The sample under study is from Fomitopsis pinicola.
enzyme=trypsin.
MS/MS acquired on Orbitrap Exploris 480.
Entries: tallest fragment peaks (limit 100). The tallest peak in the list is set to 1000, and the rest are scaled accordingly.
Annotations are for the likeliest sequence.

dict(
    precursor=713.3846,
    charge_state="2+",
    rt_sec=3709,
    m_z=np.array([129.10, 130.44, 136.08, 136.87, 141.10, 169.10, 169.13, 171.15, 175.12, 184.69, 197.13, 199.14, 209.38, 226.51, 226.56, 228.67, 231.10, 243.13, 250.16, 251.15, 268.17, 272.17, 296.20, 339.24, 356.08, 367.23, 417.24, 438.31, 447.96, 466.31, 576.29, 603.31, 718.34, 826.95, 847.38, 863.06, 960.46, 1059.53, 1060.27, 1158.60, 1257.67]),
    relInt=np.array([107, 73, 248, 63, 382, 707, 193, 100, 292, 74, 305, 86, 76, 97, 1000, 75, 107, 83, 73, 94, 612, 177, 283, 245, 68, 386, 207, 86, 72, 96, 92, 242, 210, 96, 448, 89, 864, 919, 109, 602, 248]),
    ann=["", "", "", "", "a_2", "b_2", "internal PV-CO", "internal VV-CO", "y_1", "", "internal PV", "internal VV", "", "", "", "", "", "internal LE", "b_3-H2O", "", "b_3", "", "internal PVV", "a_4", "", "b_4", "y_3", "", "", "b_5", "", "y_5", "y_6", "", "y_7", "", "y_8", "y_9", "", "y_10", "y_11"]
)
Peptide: APVVVLEDADIER (prob. 99%)
Modified residues: none
Chemical formula: C62H104N16O22
Theoretical neutral mass: 1424.7511 Da
Intensity explained: 73%
Bonds covered: 9 of 12
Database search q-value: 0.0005
Source protein: Aldehyde dehydrogenase domain-containing protein (FOMPIDRAFT_56577, S8FCR0)
Location: 260-272
Precursor neutral mass: 1424.755 Da
Stretches of unproven order: A1-P2, A9-D10, I11-E12